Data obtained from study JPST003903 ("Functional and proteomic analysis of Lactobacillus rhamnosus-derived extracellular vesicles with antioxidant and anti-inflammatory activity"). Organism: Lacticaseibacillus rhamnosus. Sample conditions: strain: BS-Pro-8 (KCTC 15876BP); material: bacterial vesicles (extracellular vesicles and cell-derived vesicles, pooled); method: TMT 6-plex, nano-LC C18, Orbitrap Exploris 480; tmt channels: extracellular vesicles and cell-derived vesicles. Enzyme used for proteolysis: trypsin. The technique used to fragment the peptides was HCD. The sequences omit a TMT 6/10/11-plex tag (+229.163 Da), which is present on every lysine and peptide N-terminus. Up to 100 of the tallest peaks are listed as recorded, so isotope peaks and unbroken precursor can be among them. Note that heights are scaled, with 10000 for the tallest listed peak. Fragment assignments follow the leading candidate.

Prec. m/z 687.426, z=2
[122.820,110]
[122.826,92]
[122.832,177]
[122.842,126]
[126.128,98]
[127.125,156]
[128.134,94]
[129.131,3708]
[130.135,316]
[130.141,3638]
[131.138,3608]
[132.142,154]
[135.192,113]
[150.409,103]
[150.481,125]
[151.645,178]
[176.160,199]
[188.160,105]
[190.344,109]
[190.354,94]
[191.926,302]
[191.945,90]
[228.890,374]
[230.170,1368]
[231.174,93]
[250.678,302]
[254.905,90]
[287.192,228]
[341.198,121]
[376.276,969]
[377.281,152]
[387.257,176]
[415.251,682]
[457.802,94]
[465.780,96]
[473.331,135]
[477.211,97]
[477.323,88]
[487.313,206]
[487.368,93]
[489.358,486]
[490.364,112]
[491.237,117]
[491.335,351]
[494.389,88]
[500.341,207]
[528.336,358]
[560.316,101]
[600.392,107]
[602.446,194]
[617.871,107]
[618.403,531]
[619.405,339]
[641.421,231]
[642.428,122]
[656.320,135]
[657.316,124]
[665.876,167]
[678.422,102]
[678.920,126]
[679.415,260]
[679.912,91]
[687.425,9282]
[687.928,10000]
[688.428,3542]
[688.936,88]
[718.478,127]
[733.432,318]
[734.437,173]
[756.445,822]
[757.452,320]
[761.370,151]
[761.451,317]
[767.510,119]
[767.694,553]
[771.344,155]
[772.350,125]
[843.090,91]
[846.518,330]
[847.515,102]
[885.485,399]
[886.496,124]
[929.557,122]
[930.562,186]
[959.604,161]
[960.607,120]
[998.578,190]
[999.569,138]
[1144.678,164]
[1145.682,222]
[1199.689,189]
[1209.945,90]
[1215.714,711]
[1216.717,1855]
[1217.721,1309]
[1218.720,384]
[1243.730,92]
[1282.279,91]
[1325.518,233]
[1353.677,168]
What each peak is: y1 +K = 376.276 | y2 +L = 489.358 | y3 +E = 618.403 | y4 +D = 733.432 | y5 +L = 846.518 | y6 +I = 959.604 | b1 +G = 287.192 | b2 +Q = 415.251 | b3 +I = 528.336 | b4 +L = 641.421 | b5 +D = 756.445 | b6 +E = 885.485 | b7 +L = 998.578 | y3-H2O = 600.392 | a2 = 387.257 | a3 = 500.341 | p-H2O++ = 678.422 | p-NH3++ = 678.920 | p++ = 687.425 | whole tag = 230.170 | reporter = 126.128 | reporter = 127.125 | reporter = 128.134 | reporter = 129.131 | reporter = 130.135 | reporter = 130.141 | reporter = 131.138 | reporter 13C = 132.142 | whole tag 13C = 231.174 | y1 13C = 377.281 | y2 13C = 490.364 | y3 13C = 619.405 | b4 13C = 642.428 | p++ 13C = 687.928 | p++ 13C2 = 688.428 | p++ 13C3 = 688.936 | y4 13C = 734.437 | b5 13C = 757.452 | y5 13C = 847.515 | b6 13C = 886.496 | y6 13C = 960.607
Leading candidate: GQILDELK, probability 99%
Formula: C56[13C]8H110N12[15N]2O18 | Calculated monoisotopic mass: 1372.8332 Da | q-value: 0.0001 | From protein: Tyrosine--tRNA ligase (tyrS, A0AAP8J0Z0) | Residues: 7-14 | Taxon: Lacticaseibacillus rhamnosus | Order not fixed by the main ion series: none